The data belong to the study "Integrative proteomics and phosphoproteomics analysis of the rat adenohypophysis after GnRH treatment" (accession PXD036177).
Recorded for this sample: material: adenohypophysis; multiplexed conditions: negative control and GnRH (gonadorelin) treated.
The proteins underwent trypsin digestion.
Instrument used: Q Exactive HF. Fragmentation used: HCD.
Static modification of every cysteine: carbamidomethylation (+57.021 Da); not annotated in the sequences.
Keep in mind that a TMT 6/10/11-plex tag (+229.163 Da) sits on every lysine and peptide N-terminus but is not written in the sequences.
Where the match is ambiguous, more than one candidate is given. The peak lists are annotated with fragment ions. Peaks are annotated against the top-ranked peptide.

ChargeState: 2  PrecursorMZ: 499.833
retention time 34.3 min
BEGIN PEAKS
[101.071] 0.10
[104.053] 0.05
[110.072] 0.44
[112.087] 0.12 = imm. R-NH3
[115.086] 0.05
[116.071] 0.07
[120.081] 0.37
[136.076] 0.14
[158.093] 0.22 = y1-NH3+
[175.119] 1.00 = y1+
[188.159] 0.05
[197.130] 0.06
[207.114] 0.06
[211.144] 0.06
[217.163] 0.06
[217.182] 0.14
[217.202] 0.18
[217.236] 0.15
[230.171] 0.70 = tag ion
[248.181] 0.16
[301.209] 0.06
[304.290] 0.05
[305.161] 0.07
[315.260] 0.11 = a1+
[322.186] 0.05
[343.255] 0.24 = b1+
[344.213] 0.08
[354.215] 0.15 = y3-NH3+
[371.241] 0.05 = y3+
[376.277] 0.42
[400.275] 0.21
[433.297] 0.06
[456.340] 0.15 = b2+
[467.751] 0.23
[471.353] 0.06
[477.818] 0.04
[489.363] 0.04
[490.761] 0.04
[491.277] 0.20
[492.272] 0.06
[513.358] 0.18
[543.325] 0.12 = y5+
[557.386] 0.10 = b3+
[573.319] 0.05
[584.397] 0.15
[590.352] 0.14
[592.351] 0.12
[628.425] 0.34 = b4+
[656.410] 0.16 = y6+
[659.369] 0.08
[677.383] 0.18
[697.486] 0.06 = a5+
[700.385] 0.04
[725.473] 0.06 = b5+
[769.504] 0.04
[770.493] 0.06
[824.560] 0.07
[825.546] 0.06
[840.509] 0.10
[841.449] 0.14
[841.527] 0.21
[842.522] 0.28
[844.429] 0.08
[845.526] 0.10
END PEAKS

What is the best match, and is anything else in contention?
LLTAPVR
Assignment confidence: 98%

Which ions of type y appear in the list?
y1, y3, y5 and y6.

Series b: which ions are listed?
b1, b2, b3, b4 and b5.

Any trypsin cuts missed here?
There are none.

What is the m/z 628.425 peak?
m/z 628.425, ion b4+, the first 4 residues (LLTA), charge 1+.